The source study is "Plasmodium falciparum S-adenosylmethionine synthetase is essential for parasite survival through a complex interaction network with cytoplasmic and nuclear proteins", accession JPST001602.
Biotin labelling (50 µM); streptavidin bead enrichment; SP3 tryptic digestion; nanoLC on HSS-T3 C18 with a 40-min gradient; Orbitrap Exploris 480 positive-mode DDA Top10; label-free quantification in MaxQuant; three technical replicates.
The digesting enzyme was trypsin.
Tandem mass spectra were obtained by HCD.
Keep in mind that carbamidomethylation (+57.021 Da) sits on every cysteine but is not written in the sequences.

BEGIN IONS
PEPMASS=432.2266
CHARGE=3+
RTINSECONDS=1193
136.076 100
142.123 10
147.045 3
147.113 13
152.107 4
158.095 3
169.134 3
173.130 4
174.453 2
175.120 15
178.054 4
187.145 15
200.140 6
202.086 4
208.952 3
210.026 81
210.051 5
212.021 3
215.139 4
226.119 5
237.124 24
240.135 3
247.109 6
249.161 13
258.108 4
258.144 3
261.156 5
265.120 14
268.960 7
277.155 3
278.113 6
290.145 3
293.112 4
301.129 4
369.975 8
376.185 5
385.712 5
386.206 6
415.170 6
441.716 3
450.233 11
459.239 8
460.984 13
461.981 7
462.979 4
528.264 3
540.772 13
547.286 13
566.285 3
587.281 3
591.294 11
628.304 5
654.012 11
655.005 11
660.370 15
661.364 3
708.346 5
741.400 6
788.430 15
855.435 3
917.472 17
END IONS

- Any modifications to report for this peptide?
  No modifications to list.

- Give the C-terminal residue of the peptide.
  Arginine, symbol R.

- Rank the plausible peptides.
  LTYEQIEKDR - secure, 99%

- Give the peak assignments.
  immonium Y 136.076, y1-17 158.095, y1 175.120, a2 187.145, b2 215.139, internal TY-28 237.124, internal EK-18 240.135, internal TY-18 247.109, internal EQ 258.108, internal EK 258.144, internal TY 265.120, y2 290.145, internal YE 293.112, y6-18(2+) 385.712, y6-17(2+) 386.206, y7-18(2+) 450.233, y7(2+) 459.239, y8(2+) 540.772, y4 547.286, y9(2+) 591.294, y5 660.370, y6 788.430, y7 917.472

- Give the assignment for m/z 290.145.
  m/z 290.145 is assigned as y2, that is, the last 2 residues (DR), charge 1+.